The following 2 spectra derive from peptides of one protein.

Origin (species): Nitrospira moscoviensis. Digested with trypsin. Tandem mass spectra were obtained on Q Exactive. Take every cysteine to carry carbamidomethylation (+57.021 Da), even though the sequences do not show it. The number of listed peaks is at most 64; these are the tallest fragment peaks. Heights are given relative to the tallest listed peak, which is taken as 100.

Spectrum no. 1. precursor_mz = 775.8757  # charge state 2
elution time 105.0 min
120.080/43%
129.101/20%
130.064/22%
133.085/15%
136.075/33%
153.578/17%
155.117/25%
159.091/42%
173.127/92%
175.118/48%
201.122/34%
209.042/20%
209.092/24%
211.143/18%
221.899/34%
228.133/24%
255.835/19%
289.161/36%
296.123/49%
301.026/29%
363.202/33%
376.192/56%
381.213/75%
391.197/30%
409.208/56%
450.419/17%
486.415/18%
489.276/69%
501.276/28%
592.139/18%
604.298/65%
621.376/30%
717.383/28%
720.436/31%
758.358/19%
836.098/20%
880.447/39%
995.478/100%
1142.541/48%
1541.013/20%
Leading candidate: (pyro)-QPSLFDYLDLSGGR [confident]
Peak identities: 175.118 y1, 289.161 y3, 376.192 y4, 489.276 y5, 604.298 y6, 717.383 y7, 880.447 y8, 995.478 y9, 1142.541 y10, 209.092 b2, 296.123 b3, 409.208 b4, 391.197 b4-H2O, 381.213 a4, 173.127 int(SL-CO), 201.122 int(SL), 120.080 Imm-F, 136.075 Imm-Y

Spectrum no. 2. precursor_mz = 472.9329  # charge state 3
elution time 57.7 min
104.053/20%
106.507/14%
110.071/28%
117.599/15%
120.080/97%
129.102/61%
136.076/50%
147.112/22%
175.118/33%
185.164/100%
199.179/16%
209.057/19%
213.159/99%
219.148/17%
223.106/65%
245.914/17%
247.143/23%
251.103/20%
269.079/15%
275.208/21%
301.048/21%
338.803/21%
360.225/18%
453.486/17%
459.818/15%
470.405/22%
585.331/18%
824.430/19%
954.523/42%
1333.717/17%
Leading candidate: IVSYIQQYFKK [confident]
Peak identities: 147.112 y1, 275.208 y2, 585.331 y4, 954.523 y7, 213.159 b2, 129.102 y1-H2O, 824.430 y6-NH3, 185.164 a2, 223.106 int(SY-CO), 251.103 int(SY), 120.080 Imm-F, 136.076 Imm-Y

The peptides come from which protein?
Uncharacterized protein (NITMOv2_4502, A0A0K2GIW1).

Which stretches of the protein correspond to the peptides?
QPSLFDYLDLSGGR (127-140), IVSYIQQYFKK (178-188).

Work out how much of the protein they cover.
7%, that is 25 of 342 residues.